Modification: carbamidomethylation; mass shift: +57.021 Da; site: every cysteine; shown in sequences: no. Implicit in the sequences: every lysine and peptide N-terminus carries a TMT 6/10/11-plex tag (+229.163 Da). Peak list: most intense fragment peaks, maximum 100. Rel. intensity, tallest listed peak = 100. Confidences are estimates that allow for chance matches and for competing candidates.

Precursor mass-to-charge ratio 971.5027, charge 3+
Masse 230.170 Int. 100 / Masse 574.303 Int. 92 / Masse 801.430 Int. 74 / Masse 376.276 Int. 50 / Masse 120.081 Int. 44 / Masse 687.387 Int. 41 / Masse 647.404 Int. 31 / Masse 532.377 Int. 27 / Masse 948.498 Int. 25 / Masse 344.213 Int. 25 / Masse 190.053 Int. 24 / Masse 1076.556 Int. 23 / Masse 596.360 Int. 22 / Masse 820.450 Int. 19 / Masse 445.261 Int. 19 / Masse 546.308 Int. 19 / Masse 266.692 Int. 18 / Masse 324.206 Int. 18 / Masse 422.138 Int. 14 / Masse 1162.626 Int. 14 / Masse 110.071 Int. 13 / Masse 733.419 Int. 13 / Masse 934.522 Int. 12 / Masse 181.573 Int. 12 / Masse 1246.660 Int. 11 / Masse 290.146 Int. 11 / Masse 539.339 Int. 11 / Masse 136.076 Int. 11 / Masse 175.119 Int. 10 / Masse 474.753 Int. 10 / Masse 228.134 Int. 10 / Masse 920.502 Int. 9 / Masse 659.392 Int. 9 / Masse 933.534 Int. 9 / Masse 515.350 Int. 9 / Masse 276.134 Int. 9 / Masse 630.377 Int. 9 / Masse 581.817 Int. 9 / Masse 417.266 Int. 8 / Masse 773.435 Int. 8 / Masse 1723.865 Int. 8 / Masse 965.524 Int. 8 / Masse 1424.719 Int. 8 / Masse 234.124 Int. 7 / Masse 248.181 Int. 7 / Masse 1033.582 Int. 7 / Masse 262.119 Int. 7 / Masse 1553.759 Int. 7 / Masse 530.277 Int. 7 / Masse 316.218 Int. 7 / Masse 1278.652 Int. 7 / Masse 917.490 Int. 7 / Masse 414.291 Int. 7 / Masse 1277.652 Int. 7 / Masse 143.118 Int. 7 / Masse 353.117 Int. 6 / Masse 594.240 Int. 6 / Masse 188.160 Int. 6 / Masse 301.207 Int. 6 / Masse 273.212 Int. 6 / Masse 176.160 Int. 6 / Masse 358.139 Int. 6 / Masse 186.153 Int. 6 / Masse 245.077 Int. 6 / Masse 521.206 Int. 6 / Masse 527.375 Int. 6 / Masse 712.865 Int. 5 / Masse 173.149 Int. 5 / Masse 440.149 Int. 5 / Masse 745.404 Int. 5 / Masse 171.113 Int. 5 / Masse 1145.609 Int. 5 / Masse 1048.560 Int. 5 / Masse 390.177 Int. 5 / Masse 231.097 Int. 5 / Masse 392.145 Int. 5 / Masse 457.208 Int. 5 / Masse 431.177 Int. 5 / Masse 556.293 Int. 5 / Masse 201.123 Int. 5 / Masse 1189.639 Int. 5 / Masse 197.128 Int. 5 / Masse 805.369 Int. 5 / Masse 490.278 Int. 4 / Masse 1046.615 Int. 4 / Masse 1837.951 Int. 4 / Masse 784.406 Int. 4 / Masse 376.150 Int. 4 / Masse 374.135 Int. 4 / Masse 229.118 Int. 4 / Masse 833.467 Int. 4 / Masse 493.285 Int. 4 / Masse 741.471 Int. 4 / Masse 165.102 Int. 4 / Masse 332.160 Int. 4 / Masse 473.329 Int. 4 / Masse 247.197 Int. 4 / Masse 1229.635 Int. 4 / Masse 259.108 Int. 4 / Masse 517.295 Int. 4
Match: NTEINFQLGIEFDEVTADDRK
Confidence in the match: secure, 99%
PTMs: only the fixed ones
Formula: C122[13C]8H204N30[15N]2O43
Calculated mass: 2911.4969 Da
Backbone bonds with an ion: 19 of 20
Neutral mass: 2911.486 Da
Peaks accounted for: 120.081 Imm-F, 143.118 int(LG-28), 171.113 int(LG), 201.123 int(VT), 228.134 int(IN), 229.118 int(EV), 230.170 whole tag, 231.097 int(TE), 234.124 int(NF-28), 245.077 int(DE), 262.119 int(NF), 266.692 y2^2, 276.134 int(FQ), 316.218 a1, 324.206 y3^2, 344.213 b1, 374.135 int(EFD-18), 376.276 y1, 390.177 int(NFQ), 392.145 int(EFD), 417.266 a2, 445.261 b2, 515.350 y2-17, 517.295 y7^2, 532.377 y2, 546.308 a3, 556.293 b3-18, 574.303 b3, 581.817 y8^2, 630.377 y3-17, 647.404 y3, 659.392 a4, 687.387 b4, 712.865 y10^2, 745.404 y4-17, 773.435 a5, 784.406 b5-17, 801.430 b5, 833.467 y5, 917.490 y6-17, 920.502 a6, 934.522 y6, 948.498 b6, 1033.582 y7, 1048.560 a7, 1076.556 b7, 1145.609 y8-17, 1162.626 y8, 1189.639 b8, 1229.635 b9-17, 1246.660 b9, 1277.652 y9, 1278.652 y9 M+1, 1424.719 y10, 1553.759 y11, 1723.865 y13

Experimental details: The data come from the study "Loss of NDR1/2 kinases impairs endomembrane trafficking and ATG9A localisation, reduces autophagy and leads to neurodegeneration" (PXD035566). The sample analysed here came from Mus musculus. The study asks how loss of the kinases NDR1 and NDR2 in neurons affects brain proteostasis, endocytosis and autophagy. Hippocampi from five neuron-specific Ndr1/2 double knockout mice and five control littermates at postnatal day 20 were TMT 10-plex labelled and analysed for total proteome and phosphoproteome. Only two runs are deposited: one high-pH fraction of the total proteome acquired with two fragmentation methods. Proteins were proteolysed with trypsin. Instrument used: Orbitrap Eclipse. Fragmentation used: HCD.